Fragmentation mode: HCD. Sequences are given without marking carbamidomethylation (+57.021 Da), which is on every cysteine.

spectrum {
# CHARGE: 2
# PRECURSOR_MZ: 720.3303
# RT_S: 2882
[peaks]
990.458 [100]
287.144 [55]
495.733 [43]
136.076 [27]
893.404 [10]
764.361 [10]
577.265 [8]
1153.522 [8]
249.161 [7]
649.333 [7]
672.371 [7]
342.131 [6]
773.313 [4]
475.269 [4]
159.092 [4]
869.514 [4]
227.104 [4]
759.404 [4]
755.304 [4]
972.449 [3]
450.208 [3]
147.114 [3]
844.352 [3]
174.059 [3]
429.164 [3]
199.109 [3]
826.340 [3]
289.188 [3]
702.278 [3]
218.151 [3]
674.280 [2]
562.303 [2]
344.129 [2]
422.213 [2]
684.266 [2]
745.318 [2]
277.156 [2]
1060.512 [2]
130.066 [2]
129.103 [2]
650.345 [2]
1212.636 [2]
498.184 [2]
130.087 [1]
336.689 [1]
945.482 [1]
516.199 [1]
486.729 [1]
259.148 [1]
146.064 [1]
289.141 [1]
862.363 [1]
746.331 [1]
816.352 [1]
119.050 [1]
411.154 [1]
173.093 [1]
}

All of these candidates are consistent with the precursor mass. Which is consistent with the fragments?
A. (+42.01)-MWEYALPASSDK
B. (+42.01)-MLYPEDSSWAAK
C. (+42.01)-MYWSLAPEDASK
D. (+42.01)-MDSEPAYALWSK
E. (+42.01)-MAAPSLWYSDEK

(B)
Count of matched b and y ions: 2 for A, 15 for B, 2 for C, 2 for D and 2 for E.

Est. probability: 0.99
Annotation:
y1+: 147.114
y2+: 218.151
y3+: 289.188
y4+: 475.269
y5+: 562.303
y6+: 649.333
y7+: 764.361
y8+: 893.404
y9+: 990.458
y9++: 495.733
y10+: 1153.522
y10++: 577.265
b1+: 174.059
b2+: 287.144
b3+: 450.208
y1-H2O+: 129.103
y1-NH3+: 130.087
y9-H2O+: 972.449
y9-H2O++: 486.729
a1+: 146.064
a2+: 259.148
a3+: 422.213
internal-PE-CO: 199.109
internal-PE: 227.104
internal-LY-CO: 249.161
internal-LY: 277.156
internal-PED: 342.131
internal-PEDS: 429.164
internal-PEDSS: 516.199
internal-PEDSSW: 702.278
imm(Y): 136.076
imm(W): 159.092
Probably mixed in: KLLNITADPMDWSPSNVQK [z=3] - y6+ 672.371, y7+ 759.404, b8+ 869.514, y8+ 945.482, y9+ 1060.512, b11+ 1212.636